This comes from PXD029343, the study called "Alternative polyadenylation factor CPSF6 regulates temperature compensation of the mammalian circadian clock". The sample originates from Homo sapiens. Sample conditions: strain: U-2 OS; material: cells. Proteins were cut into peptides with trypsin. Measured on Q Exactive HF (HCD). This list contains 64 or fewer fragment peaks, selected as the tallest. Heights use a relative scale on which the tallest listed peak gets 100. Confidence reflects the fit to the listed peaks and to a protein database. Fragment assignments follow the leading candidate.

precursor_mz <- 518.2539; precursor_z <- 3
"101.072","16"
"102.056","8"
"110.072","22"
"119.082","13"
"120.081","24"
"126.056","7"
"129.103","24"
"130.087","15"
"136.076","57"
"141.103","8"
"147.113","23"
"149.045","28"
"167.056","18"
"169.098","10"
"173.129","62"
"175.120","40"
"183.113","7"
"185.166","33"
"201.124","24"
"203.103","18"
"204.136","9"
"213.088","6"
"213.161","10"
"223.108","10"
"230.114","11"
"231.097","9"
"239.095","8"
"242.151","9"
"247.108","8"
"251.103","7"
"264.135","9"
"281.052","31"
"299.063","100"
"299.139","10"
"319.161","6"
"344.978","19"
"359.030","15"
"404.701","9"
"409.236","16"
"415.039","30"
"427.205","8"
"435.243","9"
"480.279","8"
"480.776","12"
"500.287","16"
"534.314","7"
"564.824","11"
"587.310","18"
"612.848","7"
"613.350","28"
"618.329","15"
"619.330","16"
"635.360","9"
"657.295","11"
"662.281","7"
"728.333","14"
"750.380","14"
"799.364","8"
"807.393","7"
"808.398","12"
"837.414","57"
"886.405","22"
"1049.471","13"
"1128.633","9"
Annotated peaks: {"175.12": "y1+", "427.21": "y3+", "657.30": "y5+", "728.33": "y6+", "799.36": "y7+", "886.41": "y8+", "1049.47": "y9+", "213.16": "b2+", "662.28": "y11-NH3++", "807.39": "b7-H2O+", "808.40": "b7-NH3+", "185.17": "a2+", "230.11": "internal-SAA", "101.07": "Q immonium", "102.06": "E immonium", "110.07": "H immonium", "136.08": "Y immonium"}
Likeliest peptide: VLQYYSAATEHDR
P(correct): 0.99
Modified residues: none | Elemental formula: C68H101N19O23 | Error: +5.2 ppm | Matched intensity: 26% | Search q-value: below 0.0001 | Source protein: Serine/threonine-protein kinase mTOR (MTOR, P42345) | Location: 1772-1784 | Precursor neutral mass: 1551.740 Da